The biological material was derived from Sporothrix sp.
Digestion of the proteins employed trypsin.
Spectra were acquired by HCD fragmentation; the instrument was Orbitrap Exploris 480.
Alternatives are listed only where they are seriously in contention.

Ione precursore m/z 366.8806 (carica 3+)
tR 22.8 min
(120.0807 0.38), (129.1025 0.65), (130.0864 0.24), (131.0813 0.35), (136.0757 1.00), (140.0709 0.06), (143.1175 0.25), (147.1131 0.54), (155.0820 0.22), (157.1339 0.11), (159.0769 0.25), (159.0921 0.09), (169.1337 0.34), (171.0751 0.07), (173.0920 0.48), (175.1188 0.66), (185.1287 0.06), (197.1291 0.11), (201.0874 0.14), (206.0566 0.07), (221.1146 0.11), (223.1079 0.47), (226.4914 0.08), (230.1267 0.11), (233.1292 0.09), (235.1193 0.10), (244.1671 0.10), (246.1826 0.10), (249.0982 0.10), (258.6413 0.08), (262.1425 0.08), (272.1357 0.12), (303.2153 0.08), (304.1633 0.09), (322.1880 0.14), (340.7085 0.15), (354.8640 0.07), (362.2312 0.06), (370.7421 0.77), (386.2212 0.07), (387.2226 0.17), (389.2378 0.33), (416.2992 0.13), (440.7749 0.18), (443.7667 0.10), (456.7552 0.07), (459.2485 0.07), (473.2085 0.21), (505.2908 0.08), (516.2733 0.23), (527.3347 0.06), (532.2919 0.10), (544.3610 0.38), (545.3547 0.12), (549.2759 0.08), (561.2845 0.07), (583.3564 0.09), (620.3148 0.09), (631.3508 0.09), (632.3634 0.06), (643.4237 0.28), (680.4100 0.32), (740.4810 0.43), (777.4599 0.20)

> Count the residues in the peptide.
Residue count: 10.

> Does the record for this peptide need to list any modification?
Modifications to report: none.

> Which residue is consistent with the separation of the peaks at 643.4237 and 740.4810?
The observed gap, 97.0573, agrees with the residue mass of proline (P), 97.0528.

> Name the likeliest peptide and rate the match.
1. AEGTPVQLKR: 0.99

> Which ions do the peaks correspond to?
- a2, 173.0920
- y1, 175.1188
- b2, 201.0874
- y2, 303.2153
- y6-NH3++, 362.2312
- y6++, 370.7421
- y3, 416.2992
- y8-H2O++, 440.7749
- y9-H2O++, 505.2908
- y4-NH3, 527.3347
- y4, 544.3610
- y5, 643.4237
- y6, 740.4810

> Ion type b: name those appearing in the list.
b2.

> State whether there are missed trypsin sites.
Missed cleavages: 1; C-terminal to K9.

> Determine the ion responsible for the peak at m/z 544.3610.
The ion y4 gives the peak at m/z 544.3610; it corresponds to the last 4 residues (QLKR), charge 1+.

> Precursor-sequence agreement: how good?
Taking 366.8804 as the calculated m/z, the error equals +0.6 ppm.